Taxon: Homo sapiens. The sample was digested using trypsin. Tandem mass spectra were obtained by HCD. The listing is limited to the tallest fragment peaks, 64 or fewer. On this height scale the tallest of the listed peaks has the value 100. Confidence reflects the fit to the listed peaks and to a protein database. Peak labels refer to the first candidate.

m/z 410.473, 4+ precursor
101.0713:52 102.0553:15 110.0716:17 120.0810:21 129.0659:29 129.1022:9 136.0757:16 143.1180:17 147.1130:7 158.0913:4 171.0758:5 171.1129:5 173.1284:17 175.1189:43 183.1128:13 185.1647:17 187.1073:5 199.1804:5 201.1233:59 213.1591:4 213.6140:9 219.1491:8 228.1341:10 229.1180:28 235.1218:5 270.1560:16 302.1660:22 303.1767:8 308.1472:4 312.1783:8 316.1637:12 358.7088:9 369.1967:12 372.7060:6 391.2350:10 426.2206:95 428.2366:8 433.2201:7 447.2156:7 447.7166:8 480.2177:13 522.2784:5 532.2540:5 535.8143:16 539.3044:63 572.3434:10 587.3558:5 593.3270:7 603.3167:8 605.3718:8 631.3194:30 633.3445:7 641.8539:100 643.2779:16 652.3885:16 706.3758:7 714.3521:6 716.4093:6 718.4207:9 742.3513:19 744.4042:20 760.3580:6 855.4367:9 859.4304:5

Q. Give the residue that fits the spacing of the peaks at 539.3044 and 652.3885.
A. Observed 113.0841, residue mass 113.0841, matched to leucine or isoleucine (L/I).

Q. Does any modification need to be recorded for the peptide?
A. No modifications to list.

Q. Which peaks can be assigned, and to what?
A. 175.1189: y1 | 312.1783: y2 | 369.1967: y3 | 426.2206: y4 | 213.6140: y4++ | 539.3044: y5 | 270.1560: y5++ | 652.3885: y6 | 535.8143: y9++ | 593.3270: y10++ | 641.8539: y11++ | 428.2366: y11+++ | 706.3758: y12++ | 129.0659: b2 | 228.1341: b3 | 158.0913: y1-NH3 | 522.2784: y5-NH3 | 633.3445: y11-NH3++ | 101.0713: a2 | 143.1180: internal AV-CO | 171.1129: internal AV | 185.1647: internal VI-CO | 201.1233: internal VE-CO | 213.1591: internal VI | 229.1180: internal VE | 532.2540: internal PDRY | 631.3194: internal PDRYV | 744.4042: internal PDRYVI | 102.0553: E immonium | 110.0716: H immonium | 136.0757: Y immonium

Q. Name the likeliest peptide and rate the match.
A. GAVEPDRYVILGGHR, 99%

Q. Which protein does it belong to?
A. Putative N-acetylated-alpha-linked acidic dipeptidase (FOLH1B, Q9HBA9), residues 56 to 70; it is shared, with other genes numbering 1.